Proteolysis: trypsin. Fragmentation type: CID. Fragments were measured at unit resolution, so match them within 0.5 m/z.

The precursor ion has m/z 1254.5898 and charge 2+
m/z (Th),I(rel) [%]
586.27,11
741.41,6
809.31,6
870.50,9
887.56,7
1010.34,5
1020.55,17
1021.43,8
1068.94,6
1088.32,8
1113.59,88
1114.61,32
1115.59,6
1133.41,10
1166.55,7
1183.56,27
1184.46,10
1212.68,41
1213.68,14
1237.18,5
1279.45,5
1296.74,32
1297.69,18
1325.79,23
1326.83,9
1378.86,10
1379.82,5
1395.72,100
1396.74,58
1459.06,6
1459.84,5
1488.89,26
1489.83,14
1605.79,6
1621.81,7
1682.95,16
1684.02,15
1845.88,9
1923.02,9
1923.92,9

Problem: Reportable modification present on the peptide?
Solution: Modified: yes (carbamidomethylation on H7).

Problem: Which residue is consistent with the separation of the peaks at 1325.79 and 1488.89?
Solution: Measured gap 163.10 versus residue mass 163.06: a match to tyrosine (Y).

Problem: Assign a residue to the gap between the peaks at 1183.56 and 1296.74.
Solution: Difference 113.18, in line with leucine or isoleucine (L/I) (residue mass 113.08).

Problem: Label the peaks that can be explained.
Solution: 586.27 -> y5 | 887.56 -> y7 | 1113.59 -> y9 | 1212.68 -> y10 | 1325.79 -> y11 | 1488.89 -> y12 | 1682.95 -> y13 | 1845.88 -> y14 | 1088.32 -> y17^2+ | 1020.55 -> b7 | 1183.56 -> b8 | 1296.74 -> b9 | 1395.72 -> b10 | 1621.81 -> b12 | 1923.02 -> b14 | 1133.41 -> b17^2+ | 870.50 -> y7-NH3 | 809.31 -> b6-NH3 | 1166.55 -> b8-NH3 | 1378.86 -> b10-NH3 | 1021.43 -> b7 iso1 | 1114.61 -> y9 iso1 | 1184.46 -> b8 iso1 | 1213.68 -> y10 iso1 | 1297.69 -> b9 iso1 | 1326.83 -> y11 iso1 | 1379.82 -> b10-NH3 iso1 | 1396.74 -> b10 iso1 | 1489.83 -> y12 iso1 | 1684.02 -> y13 iso1 | 1923.92 -> b14 iso1

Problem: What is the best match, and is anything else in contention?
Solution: WFNTNYH(+57.02)YIVPEWDNVEPK
Chance of being right: 0.90